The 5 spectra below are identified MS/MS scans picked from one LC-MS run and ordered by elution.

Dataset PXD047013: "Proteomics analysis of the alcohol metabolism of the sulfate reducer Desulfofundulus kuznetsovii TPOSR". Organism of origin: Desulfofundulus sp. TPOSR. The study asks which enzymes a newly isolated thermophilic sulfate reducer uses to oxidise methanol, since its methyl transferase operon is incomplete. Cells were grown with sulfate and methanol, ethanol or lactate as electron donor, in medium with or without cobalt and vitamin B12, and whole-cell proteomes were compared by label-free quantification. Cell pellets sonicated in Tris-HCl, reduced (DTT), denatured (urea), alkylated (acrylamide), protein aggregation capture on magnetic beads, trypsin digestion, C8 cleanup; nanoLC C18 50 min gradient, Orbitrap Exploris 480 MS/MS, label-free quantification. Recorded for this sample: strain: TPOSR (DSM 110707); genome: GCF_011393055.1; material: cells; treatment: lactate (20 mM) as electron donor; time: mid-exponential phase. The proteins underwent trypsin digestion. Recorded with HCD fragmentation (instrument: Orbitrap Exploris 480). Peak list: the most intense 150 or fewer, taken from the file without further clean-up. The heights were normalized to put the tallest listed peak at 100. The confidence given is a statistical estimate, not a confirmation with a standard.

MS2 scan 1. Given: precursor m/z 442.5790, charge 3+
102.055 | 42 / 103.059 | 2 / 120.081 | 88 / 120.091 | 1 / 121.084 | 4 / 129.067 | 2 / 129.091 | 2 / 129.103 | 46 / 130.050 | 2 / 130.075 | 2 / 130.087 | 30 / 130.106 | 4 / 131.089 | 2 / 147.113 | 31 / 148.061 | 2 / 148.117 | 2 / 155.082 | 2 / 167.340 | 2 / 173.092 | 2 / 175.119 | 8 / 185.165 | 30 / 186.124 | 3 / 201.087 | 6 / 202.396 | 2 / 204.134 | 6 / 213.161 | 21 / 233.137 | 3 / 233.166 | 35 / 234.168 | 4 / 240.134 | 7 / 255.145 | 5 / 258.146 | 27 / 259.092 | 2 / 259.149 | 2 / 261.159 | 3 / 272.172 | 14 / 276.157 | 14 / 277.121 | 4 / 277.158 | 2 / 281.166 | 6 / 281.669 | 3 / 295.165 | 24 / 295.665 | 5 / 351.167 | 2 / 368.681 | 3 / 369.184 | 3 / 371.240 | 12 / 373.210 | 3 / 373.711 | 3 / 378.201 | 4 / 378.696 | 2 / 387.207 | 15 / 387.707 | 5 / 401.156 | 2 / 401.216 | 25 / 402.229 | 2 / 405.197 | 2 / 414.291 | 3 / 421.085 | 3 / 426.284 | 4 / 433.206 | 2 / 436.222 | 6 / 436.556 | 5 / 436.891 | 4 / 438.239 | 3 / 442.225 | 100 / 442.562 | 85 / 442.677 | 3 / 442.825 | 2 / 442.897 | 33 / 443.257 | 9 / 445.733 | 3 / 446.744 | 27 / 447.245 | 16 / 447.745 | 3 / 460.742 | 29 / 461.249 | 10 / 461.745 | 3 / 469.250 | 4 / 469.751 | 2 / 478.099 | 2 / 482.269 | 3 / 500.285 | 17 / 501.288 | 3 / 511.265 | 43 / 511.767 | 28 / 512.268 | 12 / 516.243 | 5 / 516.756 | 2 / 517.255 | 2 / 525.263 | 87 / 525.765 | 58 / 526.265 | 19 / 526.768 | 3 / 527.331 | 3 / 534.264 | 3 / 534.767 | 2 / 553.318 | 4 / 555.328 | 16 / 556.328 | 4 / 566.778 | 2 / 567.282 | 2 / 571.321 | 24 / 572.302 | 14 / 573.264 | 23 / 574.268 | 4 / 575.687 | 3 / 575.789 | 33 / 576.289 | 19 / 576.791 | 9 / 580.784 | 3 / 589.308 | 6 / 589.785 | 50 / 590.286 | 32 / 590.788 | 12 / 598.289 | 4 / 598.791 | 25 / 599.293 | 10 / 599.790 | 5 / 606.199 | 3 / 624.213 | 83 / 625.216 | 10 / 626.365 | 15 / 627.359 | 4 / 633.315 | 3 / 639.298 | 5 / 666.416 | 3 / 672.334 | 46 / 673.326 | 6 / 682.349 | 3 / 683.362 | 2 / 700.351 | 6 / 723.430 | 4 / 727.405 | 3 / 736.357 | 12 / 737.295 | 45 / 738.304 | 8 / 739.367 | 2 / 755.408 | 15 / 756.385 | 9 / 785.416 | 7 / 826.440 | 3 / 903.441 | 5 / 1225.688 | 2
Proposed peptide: ARVVEAEAEVPR [90%]
Cleavages seen: 8 of 11
Precursor neutral mass: 1324.715 Da
What each peak is: imm. E at 102.055 | y5 at 571.321 | y4 at 500.285 | b5 at 555.328 | b7 at 755.408 | b6 at 626.365 | y2 at 272.172 | y3 at 371.240 | y1 at 175.119 | y2-NH3 at 255.145 | y5-H2O at 553.318 | b7 2+ at 378.201 | b4 at 426.284 | b5 isotope at 556.328 | b9-H2O 2+ at 469.250 | y6-H2O at 682.349 | y4-H2O at 482.269 | y3 2+ at 186.124 | a5 at 527.331 | y4 isotope at 501.288 | b8 at 826.440 | imm. E isotope at 103.059 | b9-H2O 2+ isotope at 469.751

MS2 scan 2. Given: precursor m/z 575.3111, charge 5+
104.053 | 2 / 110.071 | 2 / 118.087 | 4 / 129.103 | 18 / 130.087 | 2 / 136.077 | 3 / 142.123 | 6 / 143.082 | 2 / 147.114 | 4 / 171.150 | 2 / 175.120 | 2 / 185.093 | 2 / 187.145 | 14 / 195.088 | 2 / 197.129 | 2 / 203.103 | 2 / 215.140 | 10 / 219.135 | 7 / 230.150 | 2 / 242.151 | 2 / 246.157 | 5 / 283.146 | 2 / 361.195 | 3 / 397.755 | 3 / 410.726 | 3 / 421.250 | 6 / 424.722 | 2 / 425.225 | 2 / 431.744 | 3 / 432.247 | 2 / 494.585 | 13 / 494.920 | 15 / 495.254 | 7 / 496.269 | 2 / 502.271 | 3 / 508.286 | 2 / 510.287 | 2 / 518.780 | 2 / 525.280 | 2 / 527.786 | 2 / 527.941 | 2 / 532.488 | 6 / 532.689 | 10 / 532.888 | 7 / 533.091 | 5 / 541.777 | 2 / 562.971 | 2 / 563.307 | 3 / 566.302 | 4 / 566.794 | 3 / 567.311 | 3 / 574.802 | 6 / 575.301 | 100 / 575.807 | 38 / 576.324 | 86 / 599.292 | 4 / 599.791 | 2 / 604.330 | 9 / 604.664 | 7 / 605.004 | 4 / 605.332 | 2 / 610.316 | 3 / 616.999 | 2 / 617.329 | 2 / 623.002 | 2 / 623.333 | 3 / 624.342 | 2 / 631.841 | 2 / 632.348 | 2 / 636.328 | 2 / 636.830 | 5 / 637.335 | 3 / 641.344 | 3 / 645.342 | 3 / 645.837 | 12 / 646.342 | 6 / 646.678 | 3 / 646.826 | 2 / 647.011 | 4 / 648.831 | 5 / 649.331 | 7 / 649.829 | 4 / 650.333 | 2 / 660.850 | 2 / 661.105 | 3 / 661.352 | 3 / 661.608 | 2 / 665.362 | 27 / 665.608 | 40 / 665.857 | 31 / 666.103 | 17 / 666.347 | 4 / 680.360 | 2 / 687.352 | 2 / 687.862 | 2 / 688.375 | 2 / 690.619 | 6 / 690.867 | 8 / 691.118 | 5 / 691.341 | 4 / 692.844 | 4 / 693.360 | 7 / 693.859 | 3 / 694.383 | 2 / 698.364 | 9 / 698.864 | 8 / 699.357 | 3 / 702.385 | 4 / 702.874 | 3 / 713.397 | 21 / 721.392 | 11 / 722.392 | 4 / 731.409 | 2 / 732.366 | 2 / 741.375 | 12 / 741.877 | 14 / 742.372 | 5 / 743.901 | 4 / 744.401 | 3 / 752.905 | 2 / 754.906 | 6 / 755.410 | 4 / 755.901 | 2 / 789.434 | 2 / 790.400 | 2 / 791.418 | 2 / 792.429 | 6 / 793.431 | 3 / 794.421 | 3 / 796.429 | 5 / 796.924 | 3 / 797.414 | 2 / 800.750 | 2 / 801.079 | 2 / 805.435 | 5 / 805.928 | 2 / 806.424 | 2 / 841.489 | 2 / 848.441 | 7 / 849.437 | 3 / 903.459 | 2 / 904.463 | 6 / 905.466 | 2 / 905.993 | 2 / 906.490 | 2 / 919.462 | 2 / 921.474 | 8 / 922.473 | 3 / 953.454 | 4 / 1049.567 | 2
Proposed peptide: ITPAGLRESHPHDVVITKEAPNYSLK [90%]
Cleavages seen: 11 of 25
Precursor neutral mass: 2871.519 Da
What each peak is: y1-H2O at 129.103 | a2 at 187.145 | y6 at 721.392 | y24 5+ isotope at 532.689 | b2 at 215.140 | y16 3+ at 604.330 | y8 at 921.474 | y15-H2O 2+ at 848.441 | y16 3+ isotope at 604.664 | b12 2+ isotope at 649.331 | y24 5+ 2nd isotope at 532.888 | y8-NH3 at 904.463 | y24 5+ at 532.488 | y7 at 792.429 | b12 2+ at 648.831 | b15-H2O 2+ at 796.429 | y24 5+ 3rd isotope at 533.091 | b15 2+ at 805.435 | b12 2+ 2nd isotope at 649.829 | y6 isotope at 722.392 | y16 3+ 2nd isotope at 605.004 | y1 at 147.114 | imm. Y at 136.077 | b15-H2O 2+ isotope at 796.924 | y6 2+ at 361.195 | y8 isotope at 922.473 | y10-H2O 2+ at 566.794 | y7 isotope at 793.431 | y16 2+ isotope at 906.490 | y8-NH3 isotope at 905.466 | b2-H2O at 197.129 | b12 2+ 3rd isotope at 650.333 | y8-H2O at 903.459 | y11 2+ at 632.348 | y13 2+ at 731.409 | y9 at 1049.567 | y1-NH3 at 130.087 | y9 2+ at 525.280 | b19 3+ at 694.383 | y4 at 510.287 | imm. H at 110.071 | y16 2+ at 905.993

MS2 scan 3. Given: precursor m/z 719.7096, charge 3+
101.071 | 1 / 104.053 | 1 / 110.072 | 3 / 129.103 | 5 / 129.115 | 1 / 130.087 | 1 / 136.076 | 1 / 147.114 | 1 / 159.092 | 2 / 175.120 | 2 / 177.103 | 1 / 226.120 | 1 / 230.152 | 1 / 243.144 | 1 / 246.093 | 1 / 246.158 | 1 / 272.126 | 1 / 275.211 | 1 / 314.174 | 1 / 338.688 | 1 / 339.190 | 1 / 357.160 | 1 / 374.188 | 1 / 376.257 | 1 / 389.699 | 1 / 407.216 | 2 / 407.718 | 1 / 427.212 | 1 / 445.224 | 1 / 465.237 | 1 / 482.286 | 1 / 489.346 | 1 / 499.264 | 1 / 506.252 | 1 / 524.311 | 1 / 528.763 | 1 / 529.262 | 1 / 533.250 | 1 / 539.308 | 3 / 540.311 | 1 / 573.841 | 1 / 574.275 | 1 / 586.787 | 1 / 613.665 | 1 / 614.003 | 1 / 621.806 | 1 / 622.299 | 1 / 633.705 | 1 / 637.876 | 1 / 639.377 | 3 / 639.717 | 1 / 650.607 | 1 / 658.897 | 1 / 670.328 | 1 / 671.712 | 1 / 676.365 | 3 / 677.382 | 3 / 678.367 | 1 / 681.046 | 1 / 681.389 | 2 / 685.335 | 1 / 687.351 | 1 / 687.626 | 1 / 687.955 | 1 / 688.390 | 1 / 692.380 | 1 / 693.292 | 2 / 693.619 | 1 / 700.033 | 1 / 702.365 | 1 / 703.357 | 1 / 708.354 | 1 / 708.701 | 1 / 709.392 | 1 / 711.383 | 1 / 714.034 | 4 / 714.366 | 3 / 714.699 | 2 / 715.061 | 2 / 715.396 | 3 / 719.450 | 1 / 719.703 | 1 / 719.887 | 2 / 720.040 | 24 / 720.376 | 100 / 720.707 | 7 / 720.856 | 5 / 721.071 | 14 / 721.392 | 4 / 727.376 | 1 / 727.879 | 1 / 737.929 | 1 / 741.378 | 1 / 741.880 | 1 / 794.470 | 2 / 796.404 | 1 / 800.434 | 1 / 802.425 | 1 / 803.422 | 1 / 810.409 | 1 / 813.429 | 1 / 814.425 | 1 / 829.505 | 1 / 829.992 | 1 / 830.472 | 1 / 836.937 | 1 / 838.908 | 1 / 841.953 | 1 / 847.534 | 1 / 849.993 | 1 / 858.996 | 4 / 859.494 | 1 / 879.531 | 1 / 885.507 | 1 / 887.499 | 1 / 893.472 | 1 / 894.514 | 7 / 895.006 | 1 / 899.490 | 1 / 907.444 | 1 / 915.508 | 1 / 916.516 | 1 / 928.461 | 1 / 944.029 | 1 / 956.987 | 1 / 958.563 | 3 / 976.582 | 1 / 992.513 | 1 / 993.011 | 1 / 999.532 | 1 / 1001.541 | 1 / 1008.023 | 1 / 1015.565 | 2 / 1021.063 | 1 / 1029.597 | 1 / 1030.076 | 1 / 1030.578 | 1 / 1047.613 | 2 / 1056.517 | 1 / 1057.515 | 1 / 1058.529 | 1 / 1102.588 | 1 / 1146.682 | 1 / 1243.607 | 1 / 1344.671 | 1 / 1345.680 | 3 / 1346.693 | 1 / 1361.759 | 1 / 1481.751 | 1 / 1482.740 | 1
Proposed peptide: GFDRVINIWGADHHGHVAR [90%]
Cleavages seen: 11 of 18
Precursor neutral mass: 2156.107 Da
What each peak is: p-NH3 3+ at 714.034 | p-NH3 3+ isotope at 714.366 | y6 at 676.365 | y5 at 539.308 | imm. H at 110.072 | y7 2+ at 407.216 | imm. W at 159.092 | p-NH3 3+ 2nd isotope at 714.699 | y1 at 175.120 | p 3+ at 719.703 | y7 2+ isotope at 407.718 | b12 at 1344.671 | y5 isotope at 540.311 | b8 at 915.508 | y10 isotope at 1057.515 | b8 isotope at 916.516 | b7 at 802.425 | y6 2+ at 338.688 | y10 at 1056.517 | b7 isotope at 803.422 | y7 at 813.429 | y6 2+ isotope at 339.190 | y10 2+ at 528.763 | b13 2+ isotope at 741.880 | y4 at 482.286 | b13 2+ at 741.378 | y7-NH3 at 796.404 | y10 2+ isotope at 529.262 | y11 2+ at 621.806 | y8 at 928.461 | b6 at 688.390 | y2 at 246.158 | y7 isotope at 814.425 | imm. R at 129.115 | b13 at 1481.751 | a2 at 177.103

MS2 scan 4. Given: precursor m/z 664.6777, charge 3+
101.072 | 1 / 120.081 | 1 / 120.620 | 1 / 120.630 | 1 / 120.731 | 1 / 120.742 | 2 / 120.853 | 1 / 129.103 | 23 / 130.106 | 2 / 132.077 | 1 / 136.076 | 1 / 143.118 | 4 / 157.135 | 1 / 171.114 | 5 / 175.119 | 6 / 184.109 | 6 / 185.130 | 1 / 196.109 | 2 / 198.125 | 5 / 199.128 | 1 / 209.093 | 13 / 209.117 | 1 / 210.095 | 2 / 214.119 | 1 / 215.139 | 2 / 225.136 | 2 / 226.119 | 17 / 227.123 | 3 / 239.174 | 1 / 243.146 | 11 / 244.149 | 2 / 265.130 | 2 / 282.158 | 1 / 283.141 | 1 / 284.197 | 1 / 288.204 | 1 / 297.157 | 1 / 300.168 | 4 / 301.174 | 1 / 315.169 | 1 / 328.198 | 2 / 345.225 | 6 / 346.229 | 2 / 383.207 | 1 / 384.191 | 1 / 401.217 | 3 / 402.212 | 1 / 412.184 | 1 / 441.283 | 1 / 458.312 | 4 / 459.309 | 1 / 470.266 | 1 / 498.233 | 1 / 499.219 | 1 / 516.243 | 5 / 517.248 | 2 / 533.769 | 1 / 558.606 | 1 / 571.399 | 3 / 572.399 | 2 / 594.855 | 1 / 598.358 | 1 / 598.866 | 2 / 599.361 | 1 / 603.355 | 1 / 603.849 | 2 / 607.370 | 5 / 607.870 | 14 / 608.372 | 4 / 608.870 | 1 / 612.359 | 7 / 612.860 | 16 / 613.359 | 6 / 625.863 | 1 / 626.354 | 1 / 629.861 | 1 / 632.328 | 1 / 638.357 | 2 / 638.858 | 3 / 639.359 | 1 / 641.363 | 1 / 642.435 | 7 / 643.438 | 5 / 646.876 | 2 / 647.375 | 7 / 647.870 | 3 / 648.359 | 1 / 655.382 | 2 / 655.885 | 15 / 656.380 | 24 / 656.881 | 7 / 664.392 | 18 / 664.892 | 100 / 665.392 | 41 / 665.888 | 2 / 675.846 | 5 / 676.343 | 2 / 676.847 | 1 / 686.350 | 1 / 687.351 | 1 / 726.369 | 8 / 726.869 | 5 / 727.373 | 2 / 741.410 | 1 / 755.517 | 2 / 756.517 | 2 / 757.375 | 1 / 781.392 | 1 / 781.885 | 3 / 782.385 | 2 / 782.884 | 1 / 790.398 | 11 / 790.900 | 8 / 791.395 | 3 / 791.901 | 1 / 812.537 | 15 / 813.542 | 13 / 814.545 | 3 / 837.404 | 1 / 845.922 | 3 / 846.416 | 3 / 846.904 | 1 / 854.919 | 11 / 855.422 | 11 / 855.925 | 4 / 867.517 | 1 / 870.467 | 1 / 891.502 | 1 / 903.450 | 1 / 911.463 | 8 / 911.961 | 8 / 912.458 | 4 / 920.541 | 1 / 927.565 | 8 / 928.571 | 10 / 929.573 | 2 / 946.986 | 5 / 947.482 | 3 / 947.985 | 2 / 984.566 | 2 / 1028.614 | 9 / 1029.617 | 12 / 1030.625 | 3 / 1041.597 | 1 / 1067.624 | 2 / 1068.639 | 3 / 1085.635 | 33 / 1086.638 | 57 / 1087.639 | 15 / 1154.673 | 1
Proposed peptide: VALEQTGNILENYSRER [99%]
Cleavages seen: 8 of 16
Precursor neutral mass: 1991.011 Da
What each peak is: y13 2+ at 790.398 | y14 2+ isotope at 855.422 | y14 2+ at 854.919 | y15 2+ at 911.463 | y12 2+ at 726.369 | y13 2+ isotope at 790.900 | y15 2+ isotope at 911.961 | y1 at 175.119 | y12 2+ isotope at 726.869 | b2 at 171.114 | y11 2+ at 675.846 | y16 2+ at 946.986 | a2 at 143.118 | y15 2+ 2nd isotope at 912.458 | y14 2+ 2nd isotope at 855.925 | y16 2+ isotope at 947.482 | y14-H2O 2+ isotope at 846.416 | y13 2+ 2nd isotope at 791.395 | y13-NH3 2+ at 781.885 | y14-H2O 2+ at 845.922 | y13-NH3 2+ isotope at 782.385 | y11 2+ isotope at 676.343 | y12 2+ 2nd isotope at 727.373 | y16 2+ 2nd isotope at 947.985 | imm. Q at 101.072 | y11 2+ 2nd isotope at 676.847 | y8 2+ at 533.769 | imm. Y at 136.076 | y13-H2O 2+ at 781.392 | b3 at 284.197 | y13-NH3 2+ 2nd isotope at 782.884 | y13 2+ 3rd isotope at 791.901
Probable second peptide in the scan: NKGTDGLALIGIR, 2+, precursor 664.39. Ions: b2 at 243.146 | y2 at 288.204 | b3 at 300.168 | y3 at 345.225 | b4 at 401.217 | y4 at 458.312 | b5 at 516.243 | y5 at 571.399 | y6 at 642.435 | b7 at 686.350 | y7 at 755.517 | y8 at 812.537 | b9 at 870.467 | y9 at 927.565 | y10 at 1028.614 | y11 at 1085.635

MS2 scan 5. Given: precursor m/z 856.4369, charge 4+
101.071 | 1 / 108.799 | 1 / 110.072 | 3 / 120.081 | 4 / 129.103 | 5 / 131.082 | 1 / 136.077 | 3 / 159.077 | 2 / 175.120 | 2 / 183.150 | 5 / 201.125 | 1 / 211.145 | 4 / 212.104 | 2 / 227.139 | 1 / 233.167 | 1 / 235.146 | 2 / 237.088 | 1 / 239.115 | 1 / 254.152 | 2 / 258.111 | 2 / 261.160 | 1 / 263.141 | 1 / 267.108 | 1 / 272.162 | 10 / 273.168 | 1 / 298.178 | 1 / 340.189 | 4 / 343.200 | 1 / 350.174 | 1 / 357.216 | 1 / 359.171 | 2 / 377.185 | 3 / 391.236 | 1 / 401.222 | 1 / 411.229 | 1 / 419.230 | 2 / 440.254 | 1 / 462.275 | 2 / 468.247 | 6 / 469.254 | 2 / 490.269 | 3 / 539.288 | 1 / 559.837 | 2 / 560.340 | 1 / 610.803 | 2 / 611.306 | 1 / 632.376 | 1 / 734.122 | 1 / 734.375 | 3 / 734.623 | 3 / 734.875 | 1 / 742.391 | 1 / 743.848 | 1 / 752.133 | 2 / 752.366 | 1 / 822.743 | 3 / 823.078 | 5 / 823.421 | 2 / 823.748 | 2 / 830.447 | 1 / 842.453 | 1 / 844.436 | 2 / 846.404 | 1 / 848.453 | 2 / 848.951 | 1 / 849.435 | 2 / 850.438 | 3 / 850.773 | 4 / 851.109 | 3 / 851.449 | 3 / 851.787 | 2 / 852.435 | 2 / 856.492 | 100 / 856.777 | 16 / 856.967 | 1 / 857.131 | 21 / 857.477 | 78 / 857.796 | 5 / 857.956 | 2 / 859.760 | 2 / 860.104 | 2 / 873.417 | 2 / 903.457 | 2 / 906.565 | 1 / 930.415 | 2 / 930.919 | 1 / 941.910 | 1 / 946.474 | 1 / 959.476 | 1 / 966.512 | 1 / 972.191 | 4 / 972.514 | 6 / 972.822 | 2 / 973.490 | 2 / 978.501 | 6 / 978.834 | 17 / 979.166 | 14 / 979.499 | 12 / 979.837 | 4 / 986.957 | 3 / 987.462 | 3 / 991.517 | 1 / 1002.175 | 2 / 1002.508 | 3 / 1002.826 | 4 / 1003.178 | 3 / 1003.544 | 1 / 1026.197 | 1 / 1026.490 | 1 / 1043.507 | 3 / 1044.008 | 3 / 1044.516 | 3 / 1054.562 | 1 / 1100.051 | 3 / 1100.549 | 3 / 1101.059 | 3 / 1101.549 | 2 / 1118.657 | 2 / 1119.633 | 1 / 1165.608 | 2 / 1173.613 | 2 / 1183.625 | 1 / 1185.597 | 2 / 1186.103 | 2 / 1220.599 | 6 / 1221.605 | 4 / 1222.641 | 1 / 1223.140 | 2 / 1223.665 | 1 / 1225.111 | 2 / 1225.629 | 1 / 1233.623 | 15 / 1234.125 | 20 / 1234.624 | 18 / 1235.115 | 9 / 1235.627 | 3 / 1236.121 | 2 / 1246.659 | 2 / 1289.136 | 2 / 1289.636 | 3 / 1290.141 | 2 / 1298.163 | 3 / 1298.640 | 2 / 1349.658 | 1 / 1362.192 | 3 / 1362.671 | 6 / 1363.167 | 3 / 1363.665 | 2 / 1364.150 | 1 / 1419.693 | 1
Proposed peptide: SAIFAPLEQPGLIILDEEHEPSYKQEESPR [90%]
Cleavages seen: 15 of 29
Precursor neutral mass: 3421.718 Da
What each peak is: y21 2+ isotope at 1234.125 | y21 2+ 2nd isotope at 1234.624 | y25 3+ isotope at 978.834 | y21 2+ at 1233.623 | y25 3+ 2nd isotope at 979.166 | y25 3+ 3rd isotope at 979.499 | b3 at 272.162 | y21 2+ 3rd isotope at 1235.115 | y25 3+ at 978.501 | int(PLEQ) at 468.247 | y10 at 1220.599 | y21 3+ isotope at 823.078 | int(PLE) at 340.189 | imm. F at 120.081 | y10 isotope at 1221.605 | b5 at 490.269 | y16 2+ isotope at 987.462 | imm. Y at 136.077 | y17 2+ 2nd isotope at 1044.516 | y18 2+ isotope at 1100.549 | y21 3+ at 822.743 | y16 2+ at 986.957 | y18 2+ at 1100.051 | y23 2+ at 1362.192 | y22-NH3 2+ isotope at 1289.636 | y17 2+ isotope at 1044.008 | imm. H at 110.072 | y26 3+ isotope at 1002.508 | y18 2+ 2nd isotope at 1101.059 | y17 2+ at 1043.507 | b22-NH3 2+ at 1185.597 | y22-NH3 2+ 2nd isotope at 1290.141 | b4 at 419.230 | y22-NH3 2+ at 1289.136 | b2 at 159.077 | int(PLEQ) isotope at 469.254 | b22-NH3 2+ isotope at 1186.103 | y10 2+ at 610.803 | b3-H2O at 254.152 | y1 at 175.120 | y15 2+ at 930.415 | a5 at 462.275 | y26 3+ at 1002.175 | y21-NH3 2+ at 1225.111 | y10 2+ isotope at 611.306 | b4-H2O at 401.222 | y11 at 1349.658 | b3 isotope at 273.168 | y12 2+ at 743.848 | y15 2+ isotope at 930.919 | a4 at 391.236 | imm. Q at 101.071 | a2 at 131.082 | b10 at 1054.562 | int(APLE) at 411.229